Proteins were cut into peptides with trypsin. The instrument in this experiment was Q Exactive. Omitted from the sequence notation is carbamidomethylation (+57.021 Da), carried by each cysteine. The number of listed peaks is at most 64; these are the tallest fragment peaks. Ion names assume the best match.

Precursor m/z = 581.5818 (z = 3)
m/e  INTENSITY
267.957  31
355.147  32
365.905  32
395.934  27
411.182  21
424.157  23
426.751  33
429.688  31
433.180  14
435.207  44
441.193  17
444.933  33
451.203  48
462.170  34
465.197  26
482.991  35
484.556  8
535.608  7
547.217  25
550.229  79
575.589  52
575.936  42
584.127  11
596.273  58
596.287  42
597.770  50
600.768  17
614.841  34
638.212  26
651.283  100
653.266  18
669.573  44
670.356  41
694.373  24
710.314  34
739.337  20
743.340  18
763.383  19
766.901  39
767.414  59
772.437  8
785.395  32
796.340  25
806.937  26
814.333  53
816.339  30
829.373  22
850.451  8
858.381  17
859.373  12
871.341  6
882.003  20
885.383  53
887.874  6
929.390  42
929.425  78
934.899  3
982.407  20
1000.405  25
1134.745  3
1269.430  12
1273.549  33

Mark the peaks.
435.207 (y_3), 550.229 (y_4), 651.283 (y_5), 814.333 (y_6), 885.383 (y_7), 1000.405 (y_8), 596.273 (b_6), 743.340 (b_7), 858.381 (b_8), 429.688 (b_8^2+), 929.425 (b_9), 796.340 (y_6-H2O), 982.407 (y_8-H2O), 575.589 (precursor-H2O^3+)

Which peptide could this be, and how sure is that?
THNSGVFDAYTDEMR
ID confidence: fairly confident, 90%

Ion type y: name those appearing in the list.
y3, y4, y5, y6, y7 and y8.

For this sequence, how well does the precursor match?
The computed m/z is 581.5861; the error is therefore -7.5 ppm.

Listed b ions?
b6, b7, b8 and b9.

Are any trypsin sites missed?
The peptide contains none.